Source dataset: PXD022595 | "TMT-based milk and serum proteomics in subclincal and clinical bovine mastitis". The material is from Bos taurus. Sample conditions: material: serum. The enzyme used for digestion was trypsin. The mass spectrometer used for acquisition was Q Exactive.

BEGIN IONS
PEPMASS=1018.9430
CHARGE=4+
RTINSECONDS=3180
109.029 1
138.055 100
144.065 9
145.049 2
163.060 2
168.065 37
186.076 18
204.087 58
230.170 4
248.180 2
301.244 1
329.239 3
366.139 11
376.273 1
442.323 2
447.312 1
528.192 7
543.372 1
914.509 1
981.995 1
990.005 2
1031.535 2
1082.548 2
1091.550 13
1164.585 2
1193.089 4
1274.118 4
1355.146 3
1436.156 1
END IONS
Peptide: [TMT6plex]-VITNQENVYQN[Glycan:HexNAc4Hex7Fuc1]NTGR as its M+1 isotope [probable]
Share of listed intensity explained: 95%
Species: Bos taurus
Fragment ions: 138.055 HexNAc fragment oxonium; 144.065 HexNAc fragment oxonium; 168.065 HexNAc-2H2O oxonium; 186.076 HexNAc-H2O oxonium; 204.087 HexNAc oxonium; 230.170 tag ion; 301.244 a1; 329.239 b1; 366.139 HexHexNAc oxonium; 442.323 b2; 528.192 Hex2HexNAc oxonium; 543.372 b3; 914.509 b6; 990.005 Y0(2+); 1091.550 Y1(2+); 1164.585 Y1+Fuc(2+); 1193.089 Y2(2+); 1274.118 Y3(2+); 1355.146 Y4(2+); 1436.156 Y5(2+)